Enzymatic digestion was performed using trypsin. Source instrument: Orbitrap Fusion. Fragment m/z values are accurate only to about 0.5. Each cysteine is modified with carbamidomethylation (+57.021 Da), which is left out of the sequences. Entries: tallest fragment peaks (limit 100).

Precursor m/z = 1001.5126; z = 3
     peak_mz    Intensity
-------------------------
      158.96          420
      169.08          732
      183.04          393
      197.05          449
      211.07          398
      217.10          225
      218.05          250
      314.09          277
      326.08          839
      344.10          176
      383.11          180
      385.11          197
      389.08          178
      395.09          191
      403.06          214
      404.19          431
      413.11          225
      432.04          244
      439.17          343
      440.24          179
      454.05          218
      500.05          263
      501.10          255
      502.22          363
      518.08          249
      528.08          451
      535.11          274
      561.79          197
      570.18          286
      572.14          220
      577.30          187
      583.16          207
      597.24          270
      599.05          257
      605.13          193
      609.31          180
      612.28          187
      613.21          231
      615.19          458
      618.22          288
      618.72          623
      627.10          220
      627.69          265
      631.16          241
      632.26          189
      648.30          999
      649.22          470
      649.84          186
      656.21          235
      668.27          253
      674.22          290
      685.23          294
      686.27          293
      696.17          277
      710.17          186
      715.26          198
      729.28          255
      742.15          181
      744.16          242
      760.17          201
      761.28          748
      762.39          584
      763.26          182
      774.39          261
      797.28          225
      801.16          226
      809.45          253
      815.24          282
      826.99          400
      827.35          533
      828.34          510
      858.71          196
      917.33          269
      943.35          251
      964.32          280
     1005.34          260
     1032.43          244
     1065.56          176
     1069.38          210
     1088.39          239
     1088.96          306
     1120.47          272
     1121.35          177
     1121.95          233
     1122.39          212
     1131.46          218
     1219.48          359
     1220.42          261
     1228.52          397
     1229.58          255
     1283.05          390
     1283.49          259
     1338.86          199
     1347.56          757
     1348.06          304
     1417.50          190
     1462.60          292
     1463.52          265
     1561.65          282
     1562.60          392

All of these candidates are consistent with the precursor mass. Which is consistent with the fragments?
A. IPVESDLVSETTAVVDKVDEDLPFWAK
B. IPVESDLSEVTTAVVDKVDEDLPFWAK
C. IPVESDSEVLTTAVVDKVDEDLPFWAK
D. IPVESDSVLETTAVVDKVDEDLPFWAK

IPVESDSVLETTAVVDKVDEDLPFWAK, listed as D.

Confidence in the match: very high, 99%
Fragment annotation:
| m/z | ion |
|---|---|
| 218.05 | y2 |
| 404.19 | y3 |
| 648.30 | y5 |
| 761.28 | y6 |
| 1005.34 | y8 |
| 1120.47 | y9 |
| 1219.48 | y10 |
| 1347.56 | y11 |
| 1462.60 | y12 |
| 1561.65 | y13 |
| 1032.43 | y18++ |
| 1088.96 | y19++ |
| 1283.05 | y23++ |
| 211.07 | b2 |
| 439.17 | b4 |
| 827.35 | b8 |
| 1069.38 | b10 |
| 1121.95 | b21++ |
| 183.04 | a2 |
| 613.21 | a6 |
| 158.96 | immonium W |
| 649.22 | y5 iso1 |
| 1121.35 | y9 iso1 |
| 1220.42 | y10 iso1 |
| 1463.52 | y12 iso1 |